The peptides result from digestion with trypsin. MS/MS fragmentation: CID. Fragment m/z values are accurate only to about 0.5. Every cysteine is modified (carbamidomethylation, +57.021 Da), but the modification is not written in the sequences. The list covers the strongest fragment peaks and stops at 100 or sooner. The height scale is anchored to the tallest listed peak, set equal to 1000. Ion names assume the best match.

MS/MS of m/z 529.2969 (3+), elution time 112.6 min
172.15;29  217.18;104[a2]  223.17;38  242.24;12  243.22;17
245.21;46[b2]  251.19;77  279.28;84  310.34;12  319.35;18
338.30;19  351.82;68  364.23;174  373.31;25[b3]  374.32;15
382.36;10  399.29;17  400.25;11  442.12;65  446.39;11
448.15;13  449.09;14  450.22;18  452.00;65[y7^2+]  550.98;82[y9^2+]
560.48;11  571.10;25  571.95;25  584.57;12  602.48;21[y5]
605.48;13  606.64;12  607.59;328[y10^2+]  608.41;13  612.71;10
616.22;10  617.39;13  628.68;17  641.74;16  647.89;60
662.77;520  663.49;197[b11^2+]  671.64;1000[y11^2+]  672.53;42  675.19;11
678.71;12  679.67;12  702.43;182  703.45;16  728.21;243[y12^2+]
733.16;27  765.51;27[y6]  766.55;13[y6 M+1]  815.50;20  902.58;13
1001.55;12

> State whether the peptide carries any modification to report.
No, none.

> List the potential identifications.
MIQLVVHYVELNK
Posterior probability: 0.99

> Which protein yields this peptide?
Pilus assembling protein (cpac, Q3LFA7, Bdellovibrio bacteriovorus), residues 276 to 288 (not unique: other genes encoding it, 1).

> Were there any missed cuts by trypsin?
No.